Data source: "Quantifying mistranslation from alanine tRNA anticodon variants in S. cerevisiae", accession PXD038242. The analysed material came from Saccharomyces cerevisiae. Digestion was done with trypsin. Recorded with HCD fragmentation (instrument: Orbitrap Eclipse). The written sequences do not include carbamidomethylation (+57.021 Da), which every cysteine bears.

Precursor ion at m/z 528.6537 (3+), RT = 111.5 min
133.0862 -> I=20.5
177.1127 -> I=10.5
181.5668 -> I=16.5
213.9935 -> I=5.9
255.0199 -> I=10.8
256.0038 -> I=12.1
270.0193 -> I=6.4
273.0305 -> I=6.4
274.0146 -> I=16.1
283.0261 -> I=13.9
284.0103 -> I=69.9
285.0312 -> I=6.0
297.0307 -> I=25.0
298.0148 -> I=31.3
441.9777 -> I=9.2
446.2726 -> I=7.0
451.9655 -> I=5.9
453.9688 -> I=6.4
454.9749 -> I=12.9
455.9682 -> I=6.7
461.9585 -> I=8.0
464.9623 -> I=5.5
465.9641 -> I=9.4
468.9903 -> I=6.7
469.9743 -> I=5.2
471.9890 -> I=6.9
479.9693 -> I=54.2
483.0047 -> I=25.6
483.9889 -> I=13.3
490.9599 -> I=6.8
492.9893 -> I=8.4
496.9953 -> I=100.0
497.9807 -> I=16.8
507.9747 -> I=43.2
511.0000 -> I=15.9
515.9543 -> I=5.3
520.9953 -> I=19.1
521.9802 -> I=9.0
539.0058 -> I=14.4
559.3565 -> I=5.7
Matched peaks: 446.2726 y4, 559.3565 y5 +I
Potential peptides:
* SVAELVIAEIISLAR, about even
Measured neutral mass: 1582.939 Da